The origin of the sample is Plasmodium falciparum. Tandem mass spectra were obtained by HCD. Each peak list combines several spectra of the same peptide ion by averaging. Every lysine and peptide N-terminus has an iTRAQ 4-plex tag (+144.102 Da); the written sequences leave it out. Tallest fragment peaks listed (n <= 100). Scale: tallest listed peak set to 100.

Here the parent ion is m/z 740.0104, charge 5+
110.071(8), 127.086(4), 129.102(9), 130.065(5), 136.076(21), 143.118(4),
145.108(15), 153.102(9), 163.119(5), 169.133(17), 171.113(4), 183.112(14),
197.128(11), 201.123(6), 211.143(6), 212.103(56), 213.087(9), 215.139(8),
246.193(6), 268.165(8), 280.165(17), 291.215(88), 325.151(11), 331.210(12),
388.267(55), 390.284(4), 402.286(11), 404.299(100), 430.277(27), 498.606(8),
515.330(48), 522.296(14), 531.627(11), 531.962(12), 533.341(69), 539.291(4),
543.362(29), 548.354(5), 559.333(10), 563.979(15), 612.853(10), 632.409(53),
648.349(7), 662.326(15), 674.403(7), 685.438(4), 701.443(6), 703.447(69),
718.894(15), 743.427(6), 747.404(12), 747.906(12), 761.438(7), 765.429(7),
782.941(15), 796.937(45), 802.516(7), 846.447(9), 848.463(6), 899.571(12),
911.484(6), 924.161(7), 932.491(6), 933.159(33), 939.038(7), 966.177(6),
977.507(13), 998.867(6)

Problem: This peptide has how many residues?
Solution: It has 30 residues.

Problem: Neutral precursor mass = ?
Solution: 3695.016 Da [(m/z − 1.00728) × 5].

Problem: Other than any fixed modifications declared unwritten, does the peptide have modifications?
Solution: Nope.

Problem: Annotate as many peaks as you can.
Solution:
ion	m/z
Imm-H	110.07
Imm-Y	136.08
internal LG-CO	143.12
intact tag	145.11
internal VP-CO	169.13
internal LG	171.11
internal SL-H2O	183.11
internal VP	197.13
internal SL	201.12
internal PD	213.09
internal PVA	268.17
y1	291.22
b2	331.21
a3	402.29
y2	404.30
b3	430.28
b13(3+)	498.61
y3-H2O	515.33
b14(3+)	531.63
b14(3+)+i	531.96
y3	533.34
b4	543.36
b15(3+)	563.98
b10(2+)	612.85
y4	632.41
internal PDKY	648.35
b5	674.40
y5-H2O	685.44
y5	703.45
b12(2+)	718.89
b6-H2O	743.43
b13(2+)	747.40
b13(2+)+i	747.91
b6	761.44
b14(2+)	796.94
y6	802.52
internal PDKYSL	848.46
y7	899.57
b23(3+)	933.16

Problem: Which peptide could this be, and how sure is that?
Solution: SVVLMSHLGRPDGVPMPDKYSLEPVAVELK (99%)

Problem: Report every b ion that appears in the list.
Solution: b2, b3, b4, b5, b6, b10, b12, b13, b14, b15 and b23.

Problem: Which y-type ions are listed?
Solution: y1, y2, y3, y4, y5, y6 and y7.

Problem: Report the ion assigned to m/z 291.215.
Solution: For m/z 291.215, the assignment is y1: the last residue (K), charge 1+.